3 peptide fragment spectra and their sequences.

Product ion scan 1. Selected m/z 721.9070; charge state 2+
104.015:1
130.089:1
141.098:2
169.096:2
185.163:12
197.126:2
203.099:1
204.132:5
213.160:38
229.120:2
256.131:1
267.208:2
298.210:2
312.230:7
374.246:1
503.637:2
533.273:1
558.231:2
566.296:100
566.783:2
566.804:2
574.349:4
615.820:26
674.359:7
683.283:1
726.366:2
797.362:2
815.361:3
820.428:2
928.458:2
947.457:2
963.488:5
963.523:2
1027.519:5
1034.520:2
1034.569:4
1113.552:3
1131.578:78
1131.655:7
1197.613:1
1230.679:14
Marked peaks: y(2) = 204.132, y(6) = 574.349, y(9) = 963.488, y(10) = 1034.520, y(11) = 1131.578, y(11)++ = 566.296, y(12)++ = 615.820, b(2) = 213.160, b(3) = 312.230, y(1)-NH3 = 130.089, y(11)-H2O = 1113.552, a(2) = 185.163, int PA = 169.096, int VP = 197.126, int PASQC[+71.0371] = 558.231
Matches: {"LVVPASQC[+71.0371]GSLIGK": "probable, 90%"}
Observed mass: 1441.799 Da

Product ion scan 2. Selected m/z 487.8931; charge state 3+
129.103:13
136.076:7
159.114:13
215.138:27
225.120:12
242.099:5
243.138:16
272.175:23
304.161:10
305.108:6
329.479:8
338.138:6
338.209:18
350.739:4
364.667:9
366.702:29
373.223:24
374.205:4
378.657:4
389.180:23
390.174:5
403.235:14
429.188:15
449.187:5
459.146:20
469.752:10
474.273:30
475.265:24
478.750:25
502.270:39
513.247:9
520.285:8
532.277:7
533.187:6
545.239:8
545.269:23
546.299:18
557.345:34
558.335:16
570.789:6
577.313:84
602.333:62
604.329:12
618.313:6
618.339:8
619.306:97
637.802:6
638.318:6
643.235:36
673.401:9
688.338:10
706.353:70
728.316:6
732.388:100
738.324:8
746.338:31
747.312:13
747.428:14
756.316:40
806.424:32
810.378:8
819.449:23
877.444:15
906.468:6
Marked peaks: y(2) = 272.175, y(3) = 373.223, y(4) = 520.285, y(5) = 577.313, y(6) = 706.353, y(7) = 819.449, y(8) = 906.468, y(9)++ = 502.270, y(10)++ = 570.789, b(3) = 459.146, b(5) = 643.235, b(6) = 756.316, b(6)++ = 378.657, b(9)++ = 545.239, y(6)-H2O = 688.338
Matches: {"M[+15.9949]C[+71.0371]HPSIEGFTPR": "probable, 90%"}
Taxon: Homo sapiens; Observed mass: 1460.657 Da

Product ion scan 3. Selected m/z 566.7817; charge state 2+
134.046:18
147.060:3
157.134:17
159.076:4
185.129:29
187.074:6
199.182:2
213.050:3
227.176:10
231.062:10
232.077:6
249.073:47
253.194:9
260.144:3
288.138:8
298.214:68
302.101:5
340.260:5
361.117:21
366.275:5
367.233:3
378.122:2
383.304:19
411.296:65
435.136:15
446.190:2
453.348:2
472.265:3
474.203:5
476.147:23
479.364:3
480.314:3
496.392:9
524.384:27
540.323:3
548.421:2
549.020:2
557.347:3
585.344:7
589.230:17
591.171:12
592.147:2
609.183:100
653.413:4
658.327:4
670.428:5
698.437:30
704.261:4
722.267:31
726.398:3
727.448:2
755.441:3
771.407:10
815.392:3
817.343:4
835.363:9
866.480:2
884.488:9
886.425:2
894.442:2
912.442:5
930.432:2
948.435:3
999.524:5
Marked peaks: y(1) = 134.046, y(2) = 249.073, y(4) = 435.136, y(5) = 609.183, y(6) = 722.267, y(7) = 835.363, y(8) = 948.435, b(2) = 185.129, b(3) = 298.214, b(4) = 411.296, b(5) = 524.384, b(6) = 698.437, b(7) = 755.441, b(8) = 884.488, b(9) = 999.524, y(2)-H2O = 231.062, y(5)-H2O = 591.171, y(6)-H2O = 704.261, y(7)-H2O = 817.343, y(8)-H2O = 930.432, b(8)-H2O = 866.480, a(2) = 157.134, a(4) = 383.304, int LL-CO = 199.182, int LL = 227.176, int C[+71.0371]G = 232.077, int LC[+71.0371]-CO = 260.144, int LC[+71.0371] = 288.138, int GED = 302.101, int LLL = 340.260, int C[+71.0371]GE = 361.117, int LLLL = 453.348, int LC[+71.0371]GE = 474.203, int C[+71.0371]GED = 476.147
Matches: {"ALLLLC[+71.0371]GEDD": "probable, 90%"}
Taxon: Homo sapiens; Observed mass: 1131.549 Da

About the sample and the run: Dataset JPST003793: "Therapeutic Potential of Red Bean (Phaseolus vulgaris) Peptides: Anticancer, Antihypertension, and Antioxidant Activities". The sample originates from Homo sapiens. The digestion used trypsin.